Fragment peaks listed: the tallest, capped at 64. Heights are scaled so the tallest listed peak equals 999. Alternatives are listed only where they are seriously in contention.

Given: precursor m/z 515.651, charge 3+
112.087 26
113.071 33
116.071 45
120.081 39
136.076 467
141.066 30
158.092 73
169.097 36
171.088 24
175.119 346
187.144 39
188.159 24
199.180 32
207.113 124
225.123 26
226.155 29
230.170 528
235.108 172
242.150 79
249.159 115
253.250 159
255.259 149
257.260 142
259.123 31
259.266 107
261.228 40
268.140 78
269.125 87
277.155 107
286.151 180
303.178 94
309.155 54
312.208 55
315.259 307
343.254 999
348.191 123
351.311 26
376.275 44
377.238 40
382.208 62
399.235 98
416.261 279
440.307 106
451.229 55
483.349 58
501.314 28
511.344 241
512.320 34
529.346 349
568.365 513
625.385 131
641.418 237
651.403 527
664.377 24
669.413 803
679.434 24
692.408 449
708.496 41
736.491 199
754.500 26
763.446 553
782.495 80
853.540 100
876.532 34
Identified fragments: y1 (175.119); y4 (501.314); y5 (664.377); y6 (763.446); y7 (876.532); b1 (343.254); b2 (440.307); b3 (511.344); b4 (568.365); b5 (669.413); b6 (782.495); y1-NH3 (158.092); b5-H2O (651.403); a1 (315.259); a3 (483.349); a5 (641.418); a6 (754.500); PA internal (169.097); YL-CO internal (249.159); YL internal (277.155); Imm-R-NH3 (112.087); Imm-Y (136.076); cleaved tag (230.170)
Rank 1: [TMT6plex]-LPAGTIVYLVNR, near certain
Modified residues: a TMT 6/10/11-plex tag on the N-terminus
Molecular formula: C69[13C]4H122N17[15N]O18
Calculated mass: 1543.9289 Da
Explained intensity: 61%
Bond coverage: 9 of 11
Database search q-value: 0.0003
Protein match: Cupin type-1 domain-containing protein (KIW84_050649, A0A9D4WKG1)
Order taken from the database: L9-N11

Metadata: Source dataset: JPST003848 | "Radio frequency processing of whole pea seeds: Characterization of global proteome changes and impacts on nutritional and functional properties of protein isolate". The biological source of the sample is Lathyrus oleraceus subsp. oleraceus. Sample details: material: seed protein isolate. Proteins were cut into peptides with trypsin. For these measurements the instrument was Q Exactive.